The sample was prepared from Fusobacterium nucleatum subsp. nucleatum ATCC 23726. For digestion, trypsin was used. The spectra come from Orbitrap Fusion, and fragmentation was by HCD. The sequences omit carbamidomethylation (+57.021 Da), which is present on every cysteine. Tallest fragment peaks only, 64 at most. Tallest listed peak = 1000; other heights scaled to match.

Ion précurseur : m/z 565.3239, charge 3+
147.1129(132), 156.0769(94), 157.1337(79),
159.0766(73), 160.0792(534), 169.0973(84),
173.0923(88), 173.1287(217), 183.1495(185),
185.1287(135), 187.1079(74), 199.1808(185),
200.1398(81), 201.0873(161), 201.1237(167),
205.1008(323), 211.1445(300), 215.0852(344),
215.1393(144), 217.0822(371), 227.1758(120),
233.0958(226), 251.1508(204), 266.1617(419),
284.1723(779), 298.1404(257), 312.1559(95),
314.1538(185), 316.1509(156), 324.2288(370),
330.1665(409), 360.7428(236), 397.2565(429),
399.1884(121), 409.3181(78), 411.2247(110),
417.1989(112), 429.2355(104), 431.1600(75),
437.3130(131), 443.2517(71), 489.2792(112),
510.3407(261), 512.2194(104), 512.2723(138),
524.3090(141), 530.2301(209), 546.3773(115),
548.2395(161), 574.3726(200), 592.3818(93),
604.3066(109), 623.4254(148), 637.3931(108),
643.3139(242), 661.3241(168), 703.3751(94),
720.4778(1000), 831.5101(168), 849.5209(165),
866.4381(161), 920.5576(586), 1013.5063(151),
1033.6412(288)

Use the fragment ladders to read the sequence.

A neutral mass of 1692.950 Da follows from the precursor at m/z 565.3239 with charge 3+.

y series, C-terminal residue first, counted from water plus a proton (19.018):
y1 147.1129: +128.0951 = K
y2 284.1723: +137.0594 = H
y3 397.2565: +113.0842 = L/I
y4 510.3407: +113.0842 = L/I
y5 623.4254: +113.0847 = L/I
y6 720.4778: +97.0524 = P
y7 849.5209: +129.0431 = E
y8 920.5576: +71.0367 = A
y9 1033.6412: +113.0836 = L/I
Taking the last y ion from MH+ leaves 660.32 = unidentified residues

The b ladder begins at 1.007 (a proton) and is read from the N-terminus:
b2 233.0958: +232.0885 = tentatively M + T, order unknown
b ion 548.2395: +315.1437 = unidentified residues
b ion 661.3241: +113.0846 = L/I

Putting the steps together: {232.0885}{315.1437}LLAEPLLLHK. This is not a full sequence. Read L as L or I.

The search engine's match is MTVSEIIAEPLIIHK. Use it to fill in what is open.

MT weighs 232.088, for the gap of 232.0885.
VSE weighs 315.143, for the gap of 315.1437.
The whole peptide comes to 1692.948 Da, against 1692.950 measured.

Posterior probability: 99%
Identified fragments:
720.48 → y6
284.17 → y2
920.56 → y8
397.26 → y3
266.16 → y2-H2O
330.17 → internal-SEI
217.08 → internal-SE
324.23 → internal-PLI
215.09 → b2-H2O
205.10 → a2
211.14 → internal-PL
1033.64 → y9
510.34 → y4
298.14 → internal-AEP
643.31 → b6-H2O
360.74 → y6^2
233.10 → b2
173.13 → internal-TV-CO
530.23 → b5-H2O
251.15 → internal-IH
574.37 → internal-PLIIH
183.15 → internal-PL-CO
199.18 → internal-II-CO
314.15 → b3-H2O
831.51 → y7-H2O
661.32 → b6
201.12 → internal-TV
849.52 → y7
201.09 → internal-AE
548.24 → b5
316.15 → internal-VSE
623.43 → y5
185.13 → internal-IA
147.11 → y1
437.31 → internal-PLII
227.18 → internal-II
417.20 → internal-TVSE
411.22 → internal-IAEP
429.24 → internal-VSEI
312.16 → internal-SEI-H2O
173.09 → internal-AE-CO
169.10 → internal-VS-H2O
157.13 → internal-IA-CO
187.11 → internal-VS
443.25 → internal-SEII